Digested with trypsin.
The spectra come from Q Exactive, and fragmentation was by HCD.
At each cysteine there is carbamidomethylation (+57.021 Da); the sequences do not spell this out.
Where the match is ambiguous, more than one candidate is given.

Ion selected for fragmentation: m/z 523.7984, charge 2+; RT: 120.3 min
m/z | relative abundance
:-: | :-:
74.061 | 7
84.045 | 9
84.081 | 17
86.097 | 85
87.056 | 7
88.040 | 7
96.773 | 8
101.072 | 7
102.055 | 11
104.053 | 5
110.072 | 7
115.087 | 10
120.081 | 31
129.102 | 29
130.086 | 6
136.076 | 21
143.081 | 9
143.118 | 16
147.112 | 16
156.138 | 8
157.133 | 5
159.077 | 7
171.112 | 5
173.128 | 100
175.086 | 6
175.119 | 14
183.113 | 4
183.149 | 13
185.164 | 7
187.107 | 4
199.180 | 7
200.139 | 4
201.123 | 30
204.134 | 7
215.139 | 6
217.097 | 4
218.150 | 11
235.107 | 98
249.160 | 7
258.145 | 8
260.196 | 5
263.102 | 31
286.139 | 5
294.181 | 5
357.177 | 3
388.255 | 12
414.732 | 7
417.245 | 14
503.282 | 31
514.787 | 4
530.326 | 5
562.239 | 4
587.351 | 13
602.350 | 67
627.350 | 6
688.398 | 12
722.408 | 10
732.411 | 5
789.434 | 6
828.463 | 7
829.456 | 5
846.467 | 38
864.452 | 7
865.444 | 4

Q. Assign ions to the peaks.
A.
y1 +K: 147.112
y2 +G: 204.134
y5 +GGV: 417.245
y6 +I: 530.326
y7 +G: 587.351
y7 2+: 294.181
y8 +T: 688.398
y10 +GT: 846.467
b2 +SL: 201.123
b3 +G: 258.145
y1-H2O: 129.102
y1-NH3: 130.086
y2-NH3: 187.107
y10-H2O: 828.463
y10-H2O 2+: 414.732
b2-H2O: 183.113
a2: 173.128
prec-H2O 2+: 514.787
imm(T): 74.061
imm(K-NH3): 84.081
imm(L/I): 86.097

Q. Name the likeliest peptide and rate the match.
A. SLGTTGIGGVGK - very high

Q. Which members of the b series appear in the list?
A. b2 and b3.